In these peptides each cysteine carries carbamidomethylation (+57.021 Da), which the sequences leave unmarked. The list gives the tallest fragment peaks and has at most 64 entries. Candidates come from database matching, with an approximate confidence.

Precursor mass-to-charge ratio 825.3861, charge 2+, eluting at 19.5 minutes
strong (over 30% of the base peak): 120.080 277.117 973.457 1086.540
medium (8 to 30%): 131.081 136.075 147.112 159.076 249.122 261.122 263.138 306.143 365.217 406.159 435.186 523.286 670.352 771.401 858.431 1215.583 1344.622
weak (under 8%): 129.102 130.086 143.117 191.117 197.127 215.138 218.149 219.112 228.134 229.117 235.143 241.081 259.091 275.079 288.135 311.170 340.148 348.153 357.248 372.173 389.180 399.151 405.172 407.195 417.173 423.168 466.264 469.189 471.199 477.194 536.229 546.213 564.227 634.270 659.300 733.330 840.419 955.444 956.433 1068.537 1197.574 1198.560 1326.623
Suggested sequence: SAFEQ(+0.98)LDSTFGTFAK - confident, 99%
PTMs: deamidation on Q5
Calculated mass: 1648.7621 Da
Intensity explained: 85%
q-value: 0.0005
Species: Dictyostelium discoideum
Order taken from the database: S1-A2
Peak labels:
- imm(F), 120.080
- y(1)-H2O, 129.102
- y(1)-NH3, 130.086
- a(2), 131.081
- y(1), 147.112
- b(2), 159.076
- int. AF-CO, 191.117
- y(2), 218.149
- int. AF, 219.112
- int. LD, 229.117
- int. EQ(+0.98)-H2O, 241.081
- int. TF, 249.122
- int. EQ(+0.98), 259.091
- int. FE, 277.117
- b(3)-H2O, 288.135
- b(3), 306.143
- int. AFE, 348.153
- y(3), 365.217
- int. EQ(+0.98)L, 372.173
- int. FEQ(+0.98), 406.159
- b(4)-H2O, 417.173
- b(4), 435.186
- y(4), 466.264
- int. AFEQ(+0.98), 477.194
- y(5), 523.286
- a(5), 536.229
- b(5)-H2O, 546.213
- b(5), 564.227
- b(6)-H2O, 659.300
- y(6), 670.352
- y(7), 771.401
- y(8)-H2O, 840.419
- y(8), 858.431
- y(9)-H2O, 955.444
- y(9)-NH3, 956.433
- y(9), 973.457
- y(10)-H2O, 1068.537
- y(10), 1086.540
- y(11)-H2O, 1197.574
- y(11)-NH3, 1198.560
- y(11), 1215.583
- y(12)-H2O, 1326.623
- y(12), 1344.622

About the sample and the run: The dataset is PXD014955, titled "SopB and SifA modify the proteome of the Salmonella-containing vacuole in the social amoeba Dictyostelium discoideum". Species in the dataset: Dictyostelium discoideum and Salmonella enterica subsp. enterica serovar Typhimurium str. 14028S. Sample details: fraction: gel slice 6. The protease used was trypsin. Recorded with HCD fragmentation (instrument: Q Exactive).